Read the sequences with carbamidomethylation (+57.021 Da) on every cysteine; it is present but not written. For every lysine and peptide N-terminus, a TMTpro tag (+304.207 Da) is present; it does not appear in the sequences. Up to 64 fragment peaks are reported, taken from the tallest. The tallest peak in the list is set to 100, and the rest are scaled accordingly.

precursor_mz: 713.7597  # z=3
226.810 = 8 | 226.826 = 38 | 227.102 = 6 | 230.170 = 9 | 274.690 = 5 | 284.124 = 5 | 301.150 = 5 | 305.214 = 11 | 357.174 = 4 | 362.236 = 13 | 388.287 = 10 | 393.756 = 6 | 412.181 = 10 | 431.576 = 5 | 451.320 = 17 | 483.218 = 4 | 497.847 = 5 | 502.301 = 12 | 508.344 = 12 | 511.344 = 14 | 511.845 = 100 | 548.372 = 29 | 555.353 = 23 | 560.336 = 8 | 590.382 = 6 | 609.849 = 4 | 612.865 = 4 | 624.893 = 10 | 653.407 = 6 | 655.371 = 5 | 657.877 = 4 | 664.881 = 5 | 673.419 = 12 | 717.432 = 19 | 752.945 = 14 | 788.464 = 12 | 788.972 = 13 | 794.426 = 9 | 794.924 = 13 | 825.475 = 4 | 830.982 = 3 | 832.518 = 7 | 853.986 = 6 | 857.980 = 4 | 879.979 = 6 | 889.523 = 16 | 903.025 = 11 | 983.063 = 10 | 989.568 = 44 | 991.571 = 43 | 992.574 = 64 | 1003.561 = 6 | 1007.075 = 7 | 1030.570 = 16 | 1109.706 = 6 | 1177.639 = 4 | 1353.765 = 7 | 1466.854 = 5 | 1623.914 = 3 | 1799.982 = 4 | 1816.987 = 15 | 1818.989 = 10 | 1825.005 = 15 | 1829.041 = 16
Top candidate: GPTLLEDFILREK
Probability: 99%
Other candidates: none
Modified residues: only the fixed ones | Chemical formula: C86[13C]14H165N19[15N]4O27 | Neutral mass: 2138.257 Da | Order not fixed by the main ion series: P2-T3, I9-E12
Peaks accounted for:
451.320  y1
1109.706  y6
555.353  y6²⁺
612.865  y7²⁺
1353.765  y8
1466.854  y9
889.523  y12²⁺
362.236  b1
560.336  b3
673.419  b4
1030.570  b7
1177.639  b8
832.518  y4-NH3
305.214  cleaved tag

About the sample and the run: Proteins were digested with trypsin. The peptides were measured on Orbitrap Fusion Lumos.